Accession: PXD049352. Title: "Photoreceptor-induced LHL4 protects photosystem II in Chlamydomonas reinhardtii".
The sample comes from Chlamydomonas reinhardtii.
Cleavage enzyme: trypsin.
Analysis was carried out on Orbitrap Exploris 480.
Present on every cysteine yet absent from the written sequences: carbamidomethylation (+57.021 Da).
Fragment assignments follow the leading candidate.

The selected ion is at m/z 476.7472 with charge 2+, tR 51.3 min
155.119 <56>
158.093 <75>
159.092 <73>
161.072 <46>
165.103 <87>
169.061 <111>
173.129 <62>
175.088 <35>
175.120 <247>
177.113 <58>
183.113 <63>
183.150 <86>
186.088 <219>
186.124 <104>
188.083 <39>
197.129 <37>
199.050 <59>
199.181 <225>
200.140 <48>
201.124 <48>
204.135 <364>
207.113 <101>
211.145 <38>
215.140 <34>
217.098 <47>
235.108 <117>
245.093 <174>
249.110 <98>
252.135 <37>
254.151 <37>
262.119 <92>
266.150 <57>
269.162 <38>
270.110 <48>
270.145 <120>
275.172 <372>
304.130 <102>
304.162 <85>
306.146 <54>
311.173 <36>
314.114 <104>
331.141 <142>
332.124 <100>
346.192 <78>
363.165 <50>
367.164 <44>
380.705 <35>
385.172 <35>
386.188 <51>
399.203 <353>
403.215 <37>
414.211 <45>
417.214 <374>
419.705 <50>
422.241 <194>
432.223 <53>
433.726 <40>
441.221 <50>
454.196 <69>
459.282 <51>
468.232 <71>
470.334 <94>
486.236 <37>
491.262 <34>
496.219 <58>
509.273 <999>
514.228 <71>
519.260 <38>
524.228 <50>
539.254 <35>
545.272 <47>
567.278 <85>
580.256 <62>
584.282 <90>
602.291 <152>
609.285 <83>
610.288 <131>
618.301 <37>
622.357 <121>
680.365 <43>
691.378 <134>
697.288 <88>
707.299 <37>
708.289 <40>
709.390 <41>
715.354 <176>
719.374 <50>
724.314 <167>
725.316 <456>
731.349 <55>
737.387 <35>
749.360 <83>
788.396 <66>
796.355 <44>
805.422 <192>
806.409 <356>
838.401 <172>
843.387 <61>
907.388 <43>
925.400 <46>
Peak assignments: 509.273 -> y5 | 417.214 -> internal S(-h2o)ISF | 275.172 -> y3 | 204.135 -> y2 | 422.241 -> y4 | 805.422 -> y8 | 245.093 -> b2-NH3 | 331.141 -> b3 | 691.378 -> y7 | 622.357 -> y6 | 270.145 -> internal S(-h2o)IS | 186.124 -> y2-H2O | 314.114 -> b3-NH3 | 262.119 -> b2 | 749.360 -> b7 | 346.192 -> y7 2+ | 514.228 -> b5-NH3 | 468.232 -> precursor-NH3 2+ | 788.396 -> y8-NH3 | 731.349 -> b7-H2O | 306.146 -> internal SFA | 363.165 -> internal SFAG | 403.215 -> y8 2+ | 252.135 -> internal S(-h2o)IS-H2O | 491.262 -> y5-H2O
Best candidate: FNS(-h2o)ISFAGK
Certainty: 90%
Modified residues: dehydration on S3
Molecular formula: C45H65N11O12
Calculated mass: 951.4814 Da
Precursor mass error: -1.6 ppm
Bond coverage: 7 of 8
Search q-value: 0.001
Taxon: Chlamydomonas reinhardtii
Neutral mass: 951.480 Da
Order taken from the database: G8-K9